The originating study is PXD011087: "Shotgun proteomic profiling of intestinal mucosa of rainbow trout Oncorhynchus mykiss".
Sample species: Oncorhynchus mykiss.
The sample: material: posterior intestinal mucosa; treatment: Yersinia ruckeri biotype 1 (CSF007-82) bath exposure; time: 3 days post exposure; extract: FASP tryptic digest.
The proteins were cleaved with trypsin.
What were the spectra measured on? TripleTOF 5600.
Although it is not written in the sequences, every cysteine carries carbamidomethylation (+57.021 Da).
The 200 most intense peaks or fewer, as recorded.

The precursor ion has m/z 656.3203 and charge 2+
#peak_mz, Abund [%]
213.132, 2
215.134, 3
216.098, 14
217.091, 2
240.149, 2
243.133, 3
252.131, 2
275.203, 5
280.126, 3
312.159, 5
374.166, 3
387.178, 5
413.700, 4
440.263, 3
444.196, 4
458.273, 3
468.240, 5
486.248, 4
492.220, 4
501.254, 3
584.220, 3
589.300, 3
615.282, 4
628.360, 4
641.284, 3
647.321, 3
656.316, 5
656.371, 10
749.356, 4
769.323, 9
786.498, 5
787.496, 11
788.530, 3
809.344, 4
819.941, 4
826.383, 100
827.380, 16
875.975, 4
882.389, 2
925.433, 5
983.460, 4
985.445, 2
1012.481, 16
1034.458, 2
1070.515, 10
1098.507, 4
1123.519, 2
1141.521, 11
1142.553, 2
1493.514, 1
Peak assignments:
| m/z | ion |
|---|---|
| 501.254 | y3+ |
| 615.282 | y4+ |
| 826.383 | y6+ |
| 413.700 | y6++ |
| 925.433 | y7+ |
| 1012.481 | y8+ |
| 1141.521 | y9+ |
| 486.248 | b5+ |
| 809.344 | y6-NH3+ |
| 1123.519 | y9-H2O+ |
| 468.240 | b5-H2O+ |
| 647.321 | prec-H2O++ |
| 656.316 | prec++ |
| 243.133 | LE internal |
| 827.380 | y6+ M+1 |
Top candidate: GLESVPNNYYR
Conf.: almost certain, 99%
Chemical formula: C58H86N16O19 | Calculated monoisotopic mass: 1310.6255 Da | Matched intensity: 55% | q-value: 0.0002 | Measured neutral mass: 1310.626 Da | Residues the ladder does not order: G1-L2, P6-N7, Y9-R11